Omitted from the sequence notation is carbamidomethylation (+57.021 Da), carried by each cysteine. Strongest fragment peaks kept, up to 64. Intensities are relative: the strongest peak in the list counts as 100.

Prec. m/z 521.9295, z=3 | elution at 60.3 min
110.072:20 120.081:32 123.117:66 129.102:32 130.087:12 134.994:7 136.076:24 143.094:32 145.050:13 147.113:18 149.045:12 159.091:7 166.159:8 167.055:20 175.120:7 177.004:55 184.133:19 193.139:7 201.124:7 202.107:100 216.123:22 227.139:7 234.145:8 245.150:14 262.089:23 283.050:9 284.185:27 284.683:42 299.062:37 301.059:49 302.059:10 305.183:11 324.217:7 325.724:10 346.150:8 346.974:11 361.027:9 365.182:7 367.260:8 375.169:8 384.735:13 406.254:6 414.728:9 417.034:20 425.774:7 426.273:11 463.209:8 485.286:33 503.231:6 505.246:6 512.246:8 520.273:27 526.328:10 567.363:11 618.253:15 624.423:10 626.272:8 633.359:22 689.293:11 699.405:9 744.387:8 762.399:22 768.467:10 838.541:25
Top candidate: NM(ox)LQDALELSQASK, very high
Calculated monoisotopic mass: 1562.7610 Da
Precursor mass error: +3.6 ppm
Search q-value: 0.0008
Organism: Ectocarpus siliculosus
Interpreted peaks:
110.072 20 ?
120.081 32 ?
123.117 66 ?
129.102 32 y1-H2O
130.087 12 y1-NH3
134.994 7 ?
136.076 24 ?
143.094 32 ?
145.050 13 ?
147.113 18 y1
149.045 12 ?
159.091 7 ?
166.159 8 ?
167.055 20 ?
175.120 7 ?
177.004 55 ?
184.133 19 ?
193.139 7 ?
201.124 7 ?
202.107 100 ?
216.123 22 ?
227.139 7 ?
234.145 8 y2
245.150 14 ?
262.089 23 b2
283.050 9 ?
284.185 27 ?
284.683 42 ?
299.062 37 ?
301.059 49 ?
302.059 10 ?
305.183 11 y3
324.217 7 ?
325.724 10 ?
346.150 8 ?
346.974 11 ?
361.027 9 ?
365.182 7 ?
367.260 8 ?
375.169 8 b3
384.735 13 ?
406.254 6 ?
414.728 9 ?
417.034 20 ?
425.774 7 ?
426.273 11 ?
463.209 8 ?
485.286 33 ?
503.231 6 b4
505.246 6 ?
512.246 8 ?
520.273 27 y5
526.328 10 ?
567.363 11 ?
618.253 15 b5
624.423 10 ?
626.272 8 ?
633.359 22 y6
689.293 11 b6
699.405 9 ?
744.387 8 y7-H2O
762.399 22 y7
768.467 10 ?
838.541 25 ?

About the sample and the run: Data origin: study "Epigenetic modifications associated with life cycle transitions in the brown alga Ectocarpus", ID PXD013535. Sampled organism(s): Ectocarpus siliculosus. Conditions of this sample: strain: Ec32; material: histones from isolated nuclei; extract: acid-extracted histones, SDS-PAGE gel band, protease digest. The enzyme used for digestion was trypsin. For these measurements the instrument was Q Exactive HF-X and fragmentation was done by HCD.